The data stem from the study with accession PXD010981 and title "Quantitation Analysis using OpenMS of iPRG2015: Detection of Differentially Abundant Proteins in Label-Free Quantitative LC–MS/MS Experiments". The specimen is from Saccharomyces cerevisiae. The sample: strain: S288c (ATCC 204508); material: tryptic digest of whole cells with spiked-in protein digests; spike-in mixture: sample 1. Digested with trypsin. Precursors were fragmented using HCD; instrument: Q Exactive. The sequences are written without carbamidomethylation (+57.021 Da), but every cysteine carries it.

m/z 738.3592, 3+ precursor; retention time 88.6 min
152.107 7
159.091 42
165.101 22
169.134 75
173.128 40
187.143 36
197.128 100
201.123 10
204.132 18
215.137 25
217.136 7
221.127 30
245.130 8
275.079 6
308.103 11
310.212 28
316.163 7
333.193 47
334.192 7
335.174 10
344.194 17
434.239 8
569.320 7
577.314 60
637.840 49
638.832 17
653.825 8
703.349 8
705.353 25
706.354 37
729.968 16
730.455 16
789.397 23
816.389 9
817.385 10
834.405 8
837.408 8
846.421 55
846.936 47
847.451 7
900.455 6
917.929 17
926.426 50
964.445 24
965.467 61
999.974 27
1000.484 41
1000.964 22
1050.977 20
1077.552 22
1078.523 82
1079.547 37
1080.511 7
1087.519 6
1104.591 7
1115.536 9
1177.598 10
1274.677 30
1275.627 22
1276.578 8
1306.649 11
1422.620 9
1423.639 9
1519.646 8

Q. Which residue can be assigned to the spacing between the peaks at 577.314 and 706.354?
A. The residue matching the gap of 129.040 is glutamate (E), residue mass 129.043.

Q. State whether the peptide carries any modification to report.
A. No, nothing to report.

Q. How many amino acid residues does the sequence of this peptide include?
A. It contains 18 residues.

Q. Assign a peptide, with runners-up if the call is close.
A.
1. LTFCNTAVSDRLEEPFWK 0.99

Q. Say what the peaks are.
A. Imm-W (159.091) | a_2 (187.143) | b_2-H2O (197.128) | b_2 (215.137) | y_2-NH3 (316.163) | y_2 (333.193) | b_3-H2O (344.194) | y_4 (577.314) | y_10^2 (653.825) | y_11^2 (703.349) | y_5 (706.354) | y_13^2 (789.397) | y_6-H2O (817.385) | y_14-H2O^2 (837.408) | y_14^2 (846.421) | y_15-NH3^2 (917.929) | y_15^2 (926.426) | y_16^2 (999.974) | y_16^2 isotope (1000.484) | y_8 (1104.591) | y_10 (1306.649)

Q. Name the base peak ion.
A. m/z 197.128, ion b_2-H2O, the first 2 residues (LT), charge 1+ after loss of water.

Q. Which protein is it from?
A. SIT4-associating protein SAP190 (SAP190, P36123), residues 730 to 747.

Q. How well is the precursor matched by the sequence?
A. A theoretical m/z of 738.3614 puts the error at -2.9 ppm.